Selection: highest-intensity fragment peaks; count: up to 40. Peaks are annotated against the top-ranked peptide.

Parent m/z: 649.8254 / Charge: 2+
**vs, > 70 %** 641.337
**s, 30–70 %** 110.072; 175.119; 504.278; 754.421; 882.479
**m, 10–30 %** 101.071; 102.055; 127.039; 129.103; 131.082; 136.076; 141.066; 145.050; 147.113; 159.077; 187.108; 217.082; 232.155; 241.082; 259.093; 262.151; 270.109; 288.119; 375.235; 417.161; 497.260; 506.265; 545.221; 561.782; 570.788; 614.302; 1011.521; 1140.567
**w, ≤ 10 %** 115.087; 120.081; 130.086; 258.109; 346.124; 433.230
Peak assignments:
y1 +R	175.12
y2 +S	262.15
y3 +L	375.24
y4 +E	504.28
y5 +H	641.34
y6 +L	754.42
y7 +Q	882.48
y8 +E	1011.52
y8^2	506.27
y9 +E	1140.57
y9^2	570.79
y10^2 +S	614.30
b2 +AS	159.08
b3 +E	288.12
b4 +E	417.16
b5 +Q	545.22
y7-NH3^2	433.23
y8-H2O^2	497.26
y9-H2O^2	561.78
b2-H2O	141.07
b3-H2O	270.11
a2	131.08
int SE	217.08
int EE-H2O	241.08
int EQ	258.11
int EE	259.09
int SEE	346.12
immonium Q	101.07
immonium E	102.06
immonium H	110.07
Rank 1: ASEEQLHELSR
Chance of being right: 99%
Modified residues: none; Molecular formula: C53H87N17O21; Share of listed intensity explained: 84%; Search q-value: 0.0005; Organism: Triticum aestivum; Neutral mass: 1297.636 Da

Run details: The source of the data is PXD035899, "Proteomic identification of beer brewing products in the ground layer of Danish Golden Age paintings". Experimental condition: material: painting ground layer (canvas). Proteins were subjected to digestion with trypsin. MS instrument: Q Exactive HF | fragmentation: HCD.